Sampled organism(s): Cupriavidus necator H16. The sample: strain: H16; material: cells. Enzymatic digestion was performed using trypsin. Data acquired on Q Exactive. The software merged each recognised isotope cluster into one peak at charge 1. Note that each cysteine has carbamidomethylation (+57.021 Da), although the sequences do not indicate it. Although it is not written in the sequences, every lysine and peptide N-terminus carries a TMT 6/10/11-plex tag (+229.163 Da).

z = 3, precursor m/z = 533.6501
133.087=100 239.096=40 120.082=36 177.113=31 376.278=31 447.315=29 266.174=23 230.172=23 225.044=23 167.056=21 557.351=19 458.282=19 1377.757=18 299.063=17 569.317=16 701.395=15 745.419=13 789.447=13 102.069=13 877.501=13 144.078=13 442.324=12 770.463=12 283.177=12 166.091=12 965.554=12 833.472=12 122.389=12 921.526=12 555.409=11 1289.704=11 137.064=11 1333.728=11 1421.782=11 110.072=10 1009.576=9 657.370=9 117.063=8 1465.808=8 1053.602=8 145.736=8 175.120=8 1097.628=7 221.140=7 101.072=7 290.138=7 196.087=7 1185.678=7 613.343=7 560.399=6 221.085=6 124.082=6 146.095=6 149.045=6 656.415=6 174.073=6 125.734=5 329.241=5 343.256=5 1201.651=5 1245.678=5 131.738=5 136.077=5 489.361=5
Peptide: LDVVNFISHGIR
Probability correct: 0.60
Next best: none close
Matched peaks: 120.082: Imm-F, 230.172: cleaved tag, 557.351: b3, 458.282: b2, 569.317: y5, 770.463: b5, 110.072: Imm-H, 175.120: y1, 656.415: b4, 343.256: b1